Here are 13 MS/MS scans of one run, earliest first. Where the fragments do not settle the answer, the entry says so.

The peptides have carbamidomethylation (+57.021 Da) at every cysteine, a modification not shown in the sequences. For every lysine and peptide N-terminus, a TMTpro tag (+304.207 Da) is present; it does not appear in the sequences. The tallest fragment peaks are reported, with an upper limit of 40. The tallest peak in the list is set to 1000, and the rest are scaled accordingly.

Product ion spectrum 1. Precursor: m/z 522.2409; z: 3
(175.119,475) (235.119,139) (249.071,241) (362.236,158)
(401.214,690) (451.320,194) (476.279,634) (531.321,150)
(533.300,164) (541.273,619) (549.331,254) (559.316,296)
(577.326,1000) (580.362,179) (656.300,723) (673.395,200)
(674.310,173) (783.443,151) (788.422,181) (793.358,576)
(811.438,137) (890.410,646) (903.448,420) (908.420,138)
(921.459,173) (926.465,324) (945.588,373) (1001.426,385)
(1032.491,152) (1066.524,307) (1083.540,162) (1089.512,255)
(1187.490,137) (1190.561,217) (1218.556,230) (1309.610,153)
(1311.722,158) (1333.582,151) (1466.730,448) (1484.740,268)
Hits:
#1 GNTPHDAS[+79.9663]PER, 99%
Mods: phosphorylation on S8 | Mass error: +0.3 ppm | Observed mass: 1563.701 Da
Peaks accounted for: 175.12 -> y_1; 235.12 -> int(PH); 362.24 -> b_1; 401.21 -> y_3; 476.28 -> b_2; 541.27 -> y_5-H3PO4; 549.33 -> a_3; 559.32 -> b_3-H2O; 577.33 -> b_3; 656.30 -> y_6-H3PO4; 783.44 -> a_5; 793.36 -> y_7-H3PO4; 811.44 -> b_5; 890.41 -> y_8-H3PO4; 926.47 -> b_6; 1066.52 -> b_8-H3PO4

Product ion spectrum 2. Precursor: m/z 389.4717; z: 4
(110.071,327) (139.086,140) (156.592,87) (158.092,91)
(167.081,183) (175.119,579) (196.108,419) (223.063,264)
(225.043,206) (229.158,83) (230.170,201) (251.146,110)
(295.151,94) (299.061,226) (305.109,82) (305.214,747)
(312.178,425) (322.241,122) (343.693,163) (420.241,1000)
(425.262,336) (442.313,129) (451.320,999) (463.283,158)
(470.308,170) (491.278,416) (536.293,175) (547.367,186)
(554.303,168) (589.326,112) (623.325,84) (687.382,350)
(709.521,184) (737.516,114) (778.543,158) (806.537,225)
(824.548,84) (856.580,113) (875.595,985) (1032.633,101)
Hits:
#1 KS[+79.9663]PEIHR, 99%
Mods: phosphorylation on S2 | Mass error: +0.0 ppm | Observed mass: 1553.858 Da
Peaks accounted for: 110.07 -> imm H; 156.59 -> y_2^2; 158.09 -> y_1-NH3; 175.12 -> y_1; 295.15 -> y_2-NH3; 305.21 -> cleaved tag; 312.18 -> y_2; 425.26 -> y_3; 536.29 -> y_4-H2O; 554.30 -> y_4; 709.52 -> a_1; 737.52 -> b_1; 806.54 -> b_2-H3PO4; 1032.63 -> b_4-H3PO4

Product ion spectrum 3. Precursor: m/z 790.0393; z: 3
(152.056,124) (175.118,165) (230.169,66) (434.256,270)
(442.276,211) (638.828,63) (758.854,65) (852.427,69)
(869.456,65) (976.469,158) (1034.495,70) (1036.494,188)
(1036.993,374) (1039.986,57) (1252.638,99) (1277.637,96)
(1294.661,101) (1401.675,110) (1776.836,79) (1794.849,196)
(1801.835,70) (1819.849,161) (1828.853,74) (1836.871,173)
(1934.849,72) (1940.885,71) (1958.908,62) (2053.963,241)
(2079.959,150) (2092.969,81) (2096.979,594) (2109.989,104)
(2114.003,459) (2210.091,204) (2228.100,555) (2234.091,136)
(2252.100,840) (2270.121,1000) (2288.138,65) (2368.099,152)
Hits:
#1 EPGCVEPGRDDRSS[+79.9663]PAVR, 75%
#2 EPGCVEPGRDDRS[+79.9663]SPAVR, 15%
Same sequence; the site is what is uncertain.
Observed mass: 2367.096 Da
Peaks accounted for (top candidate): 175.12 -> y_1; 434.26 -> b_1; 442.28 -> y_4; 758.85 -> b_11^2; 869.46 -> y_8-H3PO4; 976.47 -> b_6; 1294.66 -> y_12-H3PO4; 1401.68 -> b_10; 1828.85 -> b_14-H3PO4; 1836.87 -> y_17-H3PO4; 1934.85 -> y_17; 2368.10 -> p

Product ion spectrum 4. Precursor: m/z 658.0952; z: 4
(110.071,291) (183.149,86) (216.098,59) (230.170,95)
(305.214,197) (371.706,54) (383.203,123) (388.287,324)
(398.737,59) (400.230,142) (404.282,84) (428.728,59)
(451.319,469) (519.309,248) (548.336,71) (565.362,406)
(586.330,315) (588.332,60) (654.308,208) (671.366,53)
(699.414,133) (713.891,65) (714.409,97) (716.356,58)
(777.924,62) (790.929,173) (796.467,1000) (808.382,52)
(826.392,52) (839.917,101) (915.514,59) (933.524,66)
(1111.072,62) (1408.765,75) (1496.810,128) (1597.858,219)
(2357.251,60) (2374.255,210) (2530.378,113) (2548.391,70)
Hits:
#1 SKSQSSGSS[+79.9663]ATHPISVPGAR, 15%
#2 SKSQSSGS[+79.9663]SATHPISVPGAR, 15%
#3 SKSQSS[+79.9663]GSSATHPISVPGAR, 15%
#4 SKSQS[+79.9663]SGSSATHPISVPGAR, 15%
Same sequence; the site is what is uncertain.
Observed mass: 2628.352 Da
Peaks accounted for (top candidate): 110.07 -> imm H; 305.21 -> cleaved tag; 383.20 -> y_4-NH3; 398.74 -> y_8^2; 400.23 -> y_4; 586.33 -> y_6; 699.41 -> y_7; 713.89 -> b_9-H3PO4^2; 796.47 -> y_8; 839.92 -> b_11-H2O^2; 915.51 -> y_9-H2O; 933.52 -> y_9; 2357.25 -> b_19-H3PO4

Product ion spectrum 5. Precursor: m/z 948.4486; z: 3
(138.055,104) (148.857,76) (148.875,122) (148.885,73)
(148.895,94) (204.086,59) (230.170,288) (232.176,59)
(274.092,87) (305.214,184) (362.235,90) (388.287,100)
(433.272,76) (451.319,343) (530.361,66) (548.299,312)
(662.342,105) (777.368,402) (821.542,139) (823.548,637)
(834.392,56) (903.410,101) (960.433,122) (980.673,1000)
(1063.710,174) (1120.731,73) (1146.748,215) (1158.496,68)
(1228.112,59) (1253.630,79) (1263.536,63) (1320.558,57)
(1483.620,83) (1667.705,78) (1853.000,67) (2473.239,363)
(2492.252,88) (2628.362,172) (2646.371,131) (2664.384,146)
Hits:
#1 GADNDGS[+79.9663]GSESGYTT[+79.9663]PKK, 35%
#2 GADNDGSGSES[+79.9663]GYTT[+79.9663]PKK, 25%
#3 GADNDGSGS[+79.9663]ESGYTT[+79.9663]PKK, 25%
#4 GADNDGSGSESGYT[+79.9663]T[+79.9663]PKK, 5%
Same sequence; the site is what is uncertain.
Observed mass: 2842.324 Da
Peaks accounted for (top candidate): 305.21 -> cleaved tag; 362.24 -> b_1; 433.27 -> b_2; 451.32 -> y_1; 530.36 -> int(PK); 548.30 -> b_3; 662.34 -> b_4; 777.37 -> b_5; 834.39 -> b_6; 903.41 -> b_7-H3PO4; 960.43 -> b_8-H3PO4; 980.67 -> y_3; 1063.71 -> y_4-H3PO4; 1263.54 -> b_11-H3PO4; 1320.56 -> b_12-H3PO4; 1483.62 -> b_13-H3PO4

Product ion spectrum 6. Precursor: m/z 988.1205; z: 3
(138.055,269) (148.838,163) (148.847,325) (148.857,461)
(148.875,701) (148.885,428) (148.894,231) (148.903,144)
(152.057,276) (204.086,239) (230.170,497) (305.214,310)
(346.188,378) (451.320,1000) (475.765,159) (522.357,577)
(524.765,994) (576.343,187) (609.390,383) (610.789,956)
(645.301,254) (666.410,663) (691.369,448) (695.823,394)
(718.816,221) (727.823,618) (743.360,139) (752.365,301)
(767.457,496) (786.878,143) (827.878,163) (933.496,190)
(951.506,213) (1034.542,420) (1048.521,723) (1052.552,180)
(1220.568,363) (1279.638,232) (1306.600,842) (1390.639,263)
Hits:
#1 RDDIEDGDSM[+15.9949]ISSATS[+79.9663]DTGSAK, 90%
#2 RDDIEDGDSM[+15.9949]ISSAT[+79.9663]SDTGSAK, 5%
Same sequence; the site is what is uncertain.
Mods: oxidation on M10 and phosphorylation on S16 | Mass error: -0.4 ppm | Observed mass: 2961.340 Da
Peaks accounted for (top candidate): 305.21 -> cleaved tag; 346.19 -> b_3^2; 451.32 -> y_1; 522.36 -> y_2; 524.77 -> b_6^2; 576.34 -> b_2; 609.39 -> y_3; 610.79 -> b_8^2; 645.30 -> b_9-H2O^2; 666.41 -> y_4; 691.37 -> b_3; 718.82 -> b_10-H2O^2; 727.82 -> b_10^2; 767.46 -> y_5; 827.88 -> b_12^2; 933.50 -> b_5; 951.51 -> y_7-H3PO4; 1048.52 -> b_6; 1052.55 -> y_8-H3PO4; 1220.57 -> b_8; 1390.64 -> b_10-CH4SO

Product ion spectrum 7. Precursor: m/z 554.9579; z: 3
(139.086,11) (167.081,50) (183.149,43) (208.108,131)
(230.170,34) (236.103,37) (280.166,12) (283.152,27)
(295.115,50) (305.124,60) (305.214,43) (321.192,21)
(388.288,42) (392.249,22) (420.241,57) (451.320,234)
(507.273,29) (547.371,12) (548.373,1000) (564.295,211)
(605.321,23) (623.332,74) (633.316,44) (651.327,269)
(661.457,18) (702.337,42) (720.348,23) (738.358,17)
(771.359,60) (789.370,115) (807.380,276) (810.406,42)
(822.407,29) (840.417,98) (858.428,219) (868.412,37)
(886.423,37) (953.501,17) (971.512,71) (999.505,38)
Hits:
#1 DSGSSS[+79.9663]PLPK, 98%
Mods: phosphorylation on S6 | Mass error: -0.2 ppm | Observed mass: 1661.852 Da
Peaks accounted for: 305.21 -> cleaved tag; 392.25 -> a_1; 420.24 -> b_1; 451.32 -> y_1; 507.27 -> b_2; 548.37 -> y_2; 564.30 -> b_3; 623.33 -> a_4; 633.32 -> b_4-H2O; 651.33 -> b_4; 661.46 -> y_3; 720.35 -> b_5-H2O; 738.36 -> b_5; 807.38 -> b_6-H3PO4

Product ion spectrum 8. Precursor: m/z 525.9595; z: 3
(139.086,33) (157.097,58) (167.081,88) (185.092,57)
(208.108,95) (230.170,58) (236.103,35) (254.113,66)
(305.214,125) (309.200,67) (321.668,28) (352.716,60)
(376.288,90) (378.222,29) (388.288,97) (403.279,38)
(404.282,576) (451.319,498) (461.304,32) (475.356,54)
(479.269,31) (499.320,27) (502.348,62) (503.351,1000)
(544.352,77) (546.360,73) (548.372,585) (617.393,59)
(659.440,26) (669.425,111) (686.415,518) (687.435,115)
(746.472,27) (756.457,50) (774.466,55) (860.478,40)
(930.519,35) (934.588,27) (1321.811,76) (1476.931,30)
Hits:
#1 VVPSSSS[+79.9663]PK, 98%
Mods: phosphorylation on S7 | Mass error: +0.0 ppm | Observed mass: 1574.857 Da
Peaks accounted for: 157.10 -> int(PS-CO); 167.08 -> int(PS-H2O); 185.09 -> int(PS); 305.21 -> cleaved tag; 309.20 -> y_3-H3PO4^2; 352.72 -> y_4-H3PO4^2; 376.29 -> a_1; 404.28 -> b_1; 451.32 -> y_1; 475.36 -> a_2; 503.35 -> b_2; 548.37 -> y_2; 617.39 -> y_3-H3PO4; 659.44 -> a_4; 669.43 -> b_4-H2O; 687.44 -> b_4; 746.47 -> a_5; 756.46 -> b_5-H2O; 774.47 -> b_5; 930.52 -> b_7-H3PO4

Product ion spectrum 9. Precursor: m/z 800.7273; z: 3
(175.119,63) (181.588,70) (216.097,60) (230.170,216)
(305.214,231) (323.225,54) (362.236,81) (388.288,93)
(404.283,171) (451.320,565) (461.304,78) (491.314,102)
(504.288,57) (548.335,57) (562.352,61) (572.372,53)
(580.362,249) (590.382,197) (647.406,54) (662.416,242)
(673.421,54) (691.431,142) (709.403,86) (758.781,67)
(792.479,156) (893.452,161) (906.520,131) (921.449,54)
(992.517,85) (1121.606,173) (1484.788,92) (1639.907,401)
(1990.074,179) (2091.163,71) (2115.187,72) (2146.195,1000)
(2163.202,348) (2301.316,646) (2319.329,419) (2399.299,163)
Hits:
#1 VSVTTNTTDSVS[+79.9663]DEEK, 95%
Mods: phosphorylation on S12 | Mass error: -0.1 ppm | Observed mass: 2399.160 Da
Peaks accounted for: 305.21 -> cleaved tag; 404.28 -> b_1; 451.32 -> y_1; 491.31 -> b_2; 562.35 -> y_2-H2O; 572.37 -> b_3-H2O; 580.36 -> y_2; 590.38 -> b_3; 673.42 -> b_4-H2O; 691.43 -> b_4; 709.40 -> y_3; 792.48 -> b_5; 893.45 -> y_5-H3PO4; 906.52 -> b_6; 992.52 -> y_6-H3PO4

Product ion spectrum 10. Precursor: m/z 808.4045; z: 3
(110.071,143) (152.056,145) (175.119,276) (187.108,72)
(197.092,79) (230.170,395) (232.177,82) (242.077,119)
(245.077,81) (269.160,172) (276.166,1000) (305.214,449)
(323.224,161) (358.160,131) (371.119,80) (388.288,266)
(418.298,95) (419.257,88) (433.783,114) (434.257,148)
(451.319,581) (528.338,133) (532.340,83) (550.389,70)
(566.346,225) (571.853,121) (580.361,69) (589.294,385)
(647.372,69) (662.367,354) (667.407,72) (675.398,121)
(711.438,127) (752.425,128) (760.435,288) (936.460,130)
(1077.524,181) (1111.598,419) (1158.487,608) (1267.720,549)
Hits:
#1 EKPS[+79.9663]TDPLYDTPDTR, 50%
#2 EKPST[+79.9663]DPLYDTPDTR, 35%
#3 EKPSTDPLY[+79.9663]DTPDTR, 5%
Same sequence; the site is what is uncertain.
Observed mass: 2422.192 Da
Peaks accounted for (top candidate): 175.12 -> y_1; 276.17 -> y_2; 305.21 -> cleaved tag; 433.78 -> b_2^2; 434.26 -> b_1; 589.29 -> y_5; 1077.52 -> y_9

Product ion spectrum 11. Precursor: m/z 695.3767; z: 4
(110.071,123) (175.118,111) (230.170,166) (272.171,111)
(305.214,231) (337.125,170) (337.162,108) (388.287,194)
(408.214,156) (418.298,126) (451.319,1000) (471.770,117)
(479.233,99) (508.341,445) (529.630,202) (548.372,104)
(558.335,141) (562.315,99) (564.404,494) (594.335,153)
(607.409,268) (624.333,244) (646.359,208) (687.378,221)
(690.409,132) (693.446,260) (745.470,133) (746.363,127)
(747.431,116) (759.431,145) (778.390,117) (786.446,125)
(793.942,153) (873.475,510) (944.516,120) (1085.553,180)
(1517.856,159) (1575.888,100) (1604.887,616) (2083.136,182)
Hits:
#1 LGTGGGGS[+79.9663]PDKSPSAQELK, 95%
Mods: phosphorylation on S8 | Mass error: -0.2 ppm | Observed mass: 2777.478 Da
Peaks accounted for: 305.21 -> cleaved tag; 418.30 -> b_1; 451.32 -> y_1; 548.37 -> a_3; 564.40 -> y_2; 690.41 -> b_5; 693.45 -> y_3; 747.43 -> b_6; 759.43 -> b_11-H3PO4^2; 786.45 -> b_7-H2O; 873.48 -> b_8-H3PO4; 1085.55 -> b_10-H3PO4; 1517.86 -> b_11-H3PO4; 1604.89 -> b_12-H3PO4

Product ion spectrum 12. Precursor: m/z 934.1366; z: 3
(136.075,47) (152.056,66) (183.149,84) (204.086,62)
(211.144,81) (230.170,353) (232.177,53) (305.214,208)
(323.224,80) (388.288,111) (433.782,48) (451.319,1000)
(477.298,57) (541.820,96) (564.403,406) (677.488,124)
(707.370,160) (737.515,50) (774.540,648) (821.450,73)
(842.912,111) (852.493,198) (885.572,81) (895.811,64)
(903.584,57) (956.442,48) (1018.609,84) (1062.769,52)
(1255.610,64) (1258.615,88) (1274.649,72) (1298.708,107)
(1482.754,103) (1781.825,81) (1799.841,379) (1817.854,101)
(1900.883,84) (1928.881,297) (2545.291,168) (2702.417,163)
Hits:
#1 KESESEDS[+79.9663]SDDEPLIK, 70%
#2 KESESEDSS[+79.9663]DDEPLIK, 25%
Same sequence; the site is what is uncertain.
Observed mass: 2799.388 Da
Peaks accounted for (top candidate): 183.15 -> int(PL-CO); 211.14 -> int(PL); 305.21 -> cleaved tag; 433.78 -> b_2^2; 451.32 -> y_1; 477.30 -> b_3^2; 541.82 -> b_4^2; 564.40 -> y_2; 677.49 -> y_3; 707.37 -> b_7^2; 737.52 -> b_1; 774.54 -> y_4; 842.91 -> b_10-H3PO4^2; 885.57 -> y_5-H2O; 903.58 -> y_5; 1018.61 -> y_6; 1298.71 -> b_6; 1482.75 -> b_8-H3PO4; 1799.84 -> b_11-H3PO4; 1928.88 -> b_12-H3PO4

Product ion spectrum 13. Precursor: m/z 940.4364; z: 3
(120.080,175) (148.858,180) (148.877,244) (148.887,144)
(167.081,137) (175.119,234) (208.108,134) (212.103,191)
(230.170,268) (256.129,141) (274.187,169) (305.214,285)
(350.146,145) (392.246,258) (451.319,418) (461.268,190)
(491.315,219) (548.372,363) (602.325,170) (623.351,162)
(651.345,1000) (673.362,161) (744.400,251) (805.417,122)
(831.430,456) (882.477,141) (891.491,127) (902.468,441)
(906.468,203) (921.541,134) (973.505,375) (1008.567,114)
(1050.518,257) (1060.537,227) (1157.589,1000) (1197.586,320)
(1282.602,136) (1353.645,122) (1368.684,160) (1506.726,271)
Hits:
#1 SVCPGTSGFSS[+79.9663]PNPSAASAAAQEVR, 80%
#2 SVCPGTSGFS[+79.9663]SPNPSAASAAAQEVR, 15%
Same sequence; the site is what is uncertain.
Observed mass: 2818.287 Da
Peaks accounted for (top candidate): 120.08 -> imm F; 175.12 -> y_1; 212.10 -> int(PN); 256.13 -> int(PGT); 274.19 -> y_2; 305.21 -> cleaved tag; 392.25 -> b_1; 491.32 -> b_2; 602.33 -> y_5; 623.35 -> a_3; 651.35 -> b_3; 673.36 -> y_6; 744.40 -> y_7; 805.42 -> b_5; 831.43 -> y_8; 902.47 -> y_9; 906.47 -> b_6; 973.51 -> y_10; 1050.52 -> b_8; 1060.54 -> y_11; 1157.59 -> y_12; 1197.59 -> b_9; 1353.65 -> b_11-H3PO4; 1368.68 -> y_14

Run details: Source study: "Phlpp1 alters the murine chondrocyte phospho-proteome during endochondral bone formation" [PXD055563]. The sample derives from Mus musculus. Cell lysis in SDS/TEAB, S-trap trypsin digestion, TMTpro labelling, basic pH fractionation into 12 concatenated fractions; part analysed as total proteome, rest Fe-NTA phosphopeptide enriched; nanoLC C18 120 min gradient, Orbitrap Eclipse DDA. Proteins were subjected to digestion with trypsin.